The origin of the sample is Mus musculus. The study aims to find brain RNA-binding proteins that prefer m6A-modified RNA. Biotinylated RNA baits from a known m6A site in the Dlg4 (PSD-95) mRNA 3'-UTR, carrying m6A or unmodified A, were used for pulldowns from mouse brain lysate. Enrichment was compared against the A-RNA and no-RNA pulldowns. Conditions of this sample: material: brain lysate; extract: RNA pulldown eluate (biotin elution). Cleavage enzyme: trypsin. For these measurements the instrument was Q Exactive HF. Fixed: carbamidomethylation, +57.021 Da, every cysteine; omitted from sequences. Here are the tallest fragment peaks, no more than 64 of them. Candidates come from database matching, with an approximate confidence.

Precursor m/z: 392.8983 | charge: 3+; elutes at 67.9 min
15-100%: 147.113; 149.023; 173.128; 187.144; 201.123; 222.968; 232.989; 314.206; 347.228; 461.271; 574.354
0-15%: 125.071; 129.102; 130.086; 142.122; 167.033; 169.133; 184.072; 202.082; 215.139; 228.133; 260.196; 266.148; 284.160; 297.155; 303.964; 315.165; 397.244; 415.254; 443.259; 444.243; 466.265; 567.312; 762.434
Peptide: SLLTSTINSIK (confidence 99%)
PTMs: none
Chemical formula: C51H93N13O18
Theoretical neutral mass: 1175.6762 Da
Mass error: -2.6 ppm
Cleavages seen: 8 of 10
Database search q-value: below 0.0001
From protein: Unconventional myosin-Va (Myo5a, Q99104)
Protein positions: 1529-1539
Peak labels:
* 129.102 = y1-18
* 130.086 = y1-17
* 147.113 = y1
* 173.128 = a2
* 184.072 = internal NS-18
* 187.144 = internal LT-28
* 201.123 = b2
* 202.082 = internal NS
* 215.139 = internal LT
* 228.133 = internal IN
* 260.196 = y2
* 297.155 = internal INS-18
* 314.206 = b3
* 315.165 = internal INS
* 347.228 = y3
* 397.244 = b4-18
* 415.254 = b4
* 443.259 = y4-18
* 444.243 = y4-17
* 461.271 = y4
* 574.354 = y5
* 762.434 = y7